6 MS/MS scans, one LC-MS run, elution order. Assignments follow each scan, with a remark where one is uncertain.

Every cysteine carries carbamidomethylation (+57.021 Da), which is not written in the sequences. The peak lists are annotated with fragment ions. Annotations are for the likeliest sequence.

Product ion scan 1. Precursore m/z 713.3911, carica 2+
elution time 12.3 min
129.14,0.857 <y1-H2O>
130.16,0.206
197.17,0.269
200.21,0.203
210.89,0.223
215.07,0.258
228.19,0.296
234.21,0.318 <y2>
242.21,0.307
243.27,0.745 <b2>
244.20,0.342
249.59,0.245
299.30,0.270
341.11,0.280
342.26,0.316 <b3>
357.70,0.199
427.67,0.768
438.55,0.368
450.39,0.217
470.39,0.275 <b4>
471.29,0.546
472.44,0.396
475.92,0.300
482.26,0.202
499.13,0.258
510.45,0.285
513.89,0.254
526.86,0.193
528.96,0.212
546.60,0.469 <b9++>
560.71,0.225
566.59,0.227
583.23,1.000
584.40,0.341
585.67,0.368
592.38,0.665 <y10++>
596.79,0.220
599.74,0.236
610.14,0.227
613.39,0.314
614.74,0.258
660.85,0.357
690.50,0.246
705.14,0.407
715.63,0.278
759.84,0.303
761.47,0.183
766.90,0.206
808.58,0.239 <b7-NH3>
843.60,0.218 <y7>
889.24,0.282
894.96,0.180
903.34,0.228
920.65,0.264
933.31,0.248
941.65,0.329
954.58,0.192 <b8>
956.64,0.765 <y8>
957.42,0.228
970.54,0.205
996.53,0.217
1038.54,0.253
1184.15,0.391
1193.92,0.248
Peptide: IEVQLKNEHTSK
Assignment confidence: very strong
Lower-ranked matches: nothing close

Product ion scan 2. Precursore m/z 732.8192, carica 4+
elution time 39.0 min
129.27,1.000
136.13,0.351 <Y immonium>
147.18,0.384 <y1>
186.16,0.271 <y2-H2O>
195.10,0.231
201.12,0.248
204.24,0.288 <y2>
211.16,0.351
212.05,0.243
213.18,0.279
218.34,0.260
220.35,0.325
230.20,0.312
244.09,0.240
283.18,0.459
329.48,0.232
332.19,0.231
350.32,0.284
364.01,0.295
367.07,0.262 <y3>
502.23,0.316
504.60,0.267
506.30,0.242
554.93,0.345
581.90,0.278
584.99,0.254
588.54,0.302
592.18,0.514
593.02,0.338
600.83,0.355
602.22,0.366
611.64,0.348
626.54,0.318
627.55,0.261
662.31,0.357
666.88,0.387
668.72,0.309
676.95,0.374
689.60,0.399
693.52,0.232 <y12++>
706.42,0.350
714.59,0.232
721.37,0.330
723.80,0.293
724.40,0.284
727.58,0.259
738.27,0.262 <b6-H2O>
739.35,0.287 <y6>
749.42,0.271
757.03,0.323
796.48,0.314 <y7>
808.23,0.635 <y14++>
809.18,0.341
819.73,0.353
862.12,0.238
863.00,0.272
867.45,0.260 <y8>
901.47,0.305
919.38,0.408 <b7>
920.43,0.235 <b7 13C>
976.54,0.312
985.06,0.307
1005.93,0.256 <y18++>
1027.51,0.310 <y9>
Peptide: EECEHAYPGQITQNMLCAGDEKYGK
Assignment confidence: very strong
Lower-ranked matches: nothing close

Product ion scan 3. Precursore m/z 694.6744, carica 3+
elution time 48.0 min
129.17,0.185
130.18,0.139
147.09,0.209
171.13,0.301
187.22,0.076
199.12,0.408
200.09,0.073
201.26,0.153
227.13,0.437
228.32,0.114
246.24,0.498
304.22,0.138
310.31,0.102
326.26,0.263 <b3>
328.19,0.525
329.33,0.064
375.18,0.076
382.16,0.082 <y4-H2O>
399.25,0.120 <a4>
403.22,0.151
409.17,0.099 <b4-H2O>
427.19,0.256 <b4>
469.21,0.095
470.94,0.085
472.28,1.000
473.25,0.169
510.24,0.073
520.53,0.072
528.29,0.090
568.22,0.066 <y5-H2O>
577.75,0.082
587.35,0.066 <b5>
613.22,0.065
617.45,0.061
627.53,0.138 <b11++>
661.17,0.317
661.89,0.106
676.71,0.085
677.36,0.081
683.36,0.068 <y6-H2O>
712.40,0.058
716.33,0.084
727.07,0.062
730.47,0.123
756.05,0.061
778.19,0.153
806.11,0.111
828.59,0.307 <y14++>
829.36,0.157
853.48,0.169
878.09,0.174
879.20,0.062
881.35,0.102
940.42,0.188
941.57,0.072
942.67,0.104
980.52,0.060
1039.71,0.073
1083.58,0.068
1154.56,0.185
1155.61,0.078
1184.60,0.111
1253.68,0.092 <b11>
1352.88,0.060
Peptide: MPPTCSPGLRRQDWAPGR
Assignment confidence: strong
Lower-ranked matches: nothing close

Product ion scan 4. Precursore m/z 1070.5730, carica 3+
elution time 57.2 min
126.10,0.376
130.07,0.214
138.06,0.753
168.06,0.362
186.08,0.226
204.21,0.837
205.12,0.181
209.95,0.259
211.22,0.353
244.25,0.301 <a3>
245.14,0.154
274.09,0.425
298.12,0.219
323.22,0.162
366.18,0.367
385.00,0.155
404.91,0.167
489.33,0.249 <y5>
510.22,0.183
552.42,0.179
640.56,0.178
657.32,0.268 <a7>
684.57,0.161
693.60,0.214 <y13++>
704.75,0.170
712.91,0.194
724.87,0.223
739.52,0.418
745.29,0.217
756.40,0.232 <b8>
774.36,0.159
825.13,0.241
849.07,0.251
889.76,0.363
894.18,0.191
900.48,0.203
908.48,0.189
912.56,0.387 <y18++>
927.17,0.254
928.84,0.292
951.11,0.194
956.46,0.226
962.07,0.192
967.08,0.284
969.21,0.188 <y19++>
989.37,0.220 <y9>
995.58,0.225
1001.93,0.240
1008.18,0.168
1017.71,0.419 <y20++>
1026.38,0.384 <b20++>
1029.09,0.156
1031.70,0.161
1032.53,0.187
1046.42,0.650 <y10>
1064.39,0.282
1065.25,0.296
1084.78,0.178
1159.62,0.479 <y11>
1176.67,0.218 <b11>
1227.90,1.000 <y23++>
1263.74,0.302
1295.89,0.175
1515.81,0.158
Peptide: LGTGENLAPWHPIKPGGVLILGQEQDTVGGR
Assignment confidence: strong
Lower-ranked matches: nothing close

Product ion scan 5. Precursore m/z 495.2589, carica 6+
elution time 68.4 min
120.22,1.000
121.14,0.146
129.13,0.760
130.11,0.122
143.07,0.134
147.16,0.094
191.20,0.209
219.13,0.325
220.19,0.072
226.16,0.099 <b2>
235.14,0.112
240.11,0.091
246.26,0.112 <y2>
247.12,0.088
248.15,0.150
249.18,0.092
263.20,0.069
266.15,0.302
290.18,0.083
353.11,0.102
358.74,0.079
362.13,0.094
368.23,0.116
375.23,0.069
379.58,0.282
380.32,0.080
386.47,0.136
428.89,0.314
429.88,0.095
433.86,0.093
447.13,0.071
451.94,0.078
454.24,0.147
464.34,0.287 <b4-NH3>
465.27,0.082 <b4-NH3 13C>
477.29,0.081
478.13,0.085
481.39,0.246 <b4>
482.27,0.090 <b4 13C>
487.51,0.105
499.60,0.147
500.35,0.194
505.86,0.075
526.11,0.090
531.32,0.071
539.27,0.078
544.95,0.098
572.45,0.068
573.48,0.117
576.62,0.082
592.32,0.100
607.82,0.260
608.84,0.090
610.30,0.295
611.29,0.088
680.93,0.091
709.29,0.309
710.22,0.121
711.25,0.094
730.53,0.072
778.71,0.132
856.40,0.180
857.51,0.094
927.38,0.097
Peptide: KPRVRGGAPDPSPGATATPGAPAQPSSPDAR
Assignment confidence: weak
Lower-ranked matches: nothing close

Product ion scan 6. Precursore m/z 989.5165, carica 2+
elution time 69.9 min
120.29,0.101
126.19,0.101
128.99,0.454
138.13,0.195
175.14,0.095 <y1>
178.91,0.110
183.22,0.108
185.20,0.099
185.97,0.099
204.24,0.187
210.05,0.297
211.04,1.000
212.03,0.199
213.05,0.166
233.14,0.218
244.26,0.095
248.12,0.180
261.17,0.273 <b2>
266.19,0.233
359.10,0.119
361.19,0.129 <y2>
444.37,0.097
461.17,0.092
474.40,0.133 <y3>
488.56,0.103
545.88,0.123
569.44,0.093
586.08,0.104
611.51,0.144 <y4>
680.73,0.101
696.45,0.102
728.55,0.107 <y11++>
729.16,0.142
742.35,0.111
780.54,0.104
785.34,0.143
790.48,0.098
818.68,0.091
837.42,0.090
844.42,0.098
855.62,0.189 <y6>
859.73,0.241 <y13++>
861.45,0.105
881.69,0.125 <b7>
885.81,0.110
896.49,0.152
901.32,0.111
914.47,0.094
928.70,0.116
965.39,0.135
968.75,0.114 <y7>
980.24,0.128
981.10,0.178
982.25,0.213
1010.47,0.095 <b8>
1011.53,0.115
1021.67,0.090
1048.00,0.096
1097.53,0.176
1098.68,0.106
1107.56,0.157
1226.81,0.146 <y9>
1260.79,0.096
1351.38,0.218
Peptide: FLFDTKEEILMHLWR
Assignment confidence: very strong
Lower-ranked matches: nothing close

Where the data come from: Organism(s): Homo sapiens. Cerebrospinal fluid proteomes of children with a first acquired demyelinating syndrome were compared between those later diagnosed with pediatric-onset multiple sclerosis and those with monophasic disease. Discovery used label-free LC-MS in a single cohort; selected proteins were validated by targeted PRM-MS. Experimental condition: material: cerebrospinal fluid; time: first demyelinating attack. The peptides come from proteins digested with trypsin. What were the spectra measured on? Orbitrap Fusion. Low-resolution MS/MS; allow 0.5 m/z on fragment masses.